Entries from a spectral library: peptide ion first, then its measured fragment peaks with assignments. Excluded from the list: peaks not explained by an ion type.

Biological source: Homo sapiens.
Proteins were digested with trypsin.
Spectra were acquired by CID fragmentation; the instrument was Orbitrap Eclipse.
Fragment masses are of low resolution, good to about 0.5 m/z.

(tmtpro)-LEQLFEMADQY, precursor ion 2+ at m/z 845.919
425.13 18 y3
627.26 34 y5
738.32 17 y6-H2O
756.15 35 y6
788.50 54 b4
903.38 24 y7
935.56 73 b5
936.61 22 b5 13C
1064.57 100 b6
1065.61 21 b6 13C
1195.63 72 b7
1196.66 29 b7 13C
1266.69 84 b8
1267.72 19 b8 13C
1381.73 35 b9
Certainty: near certain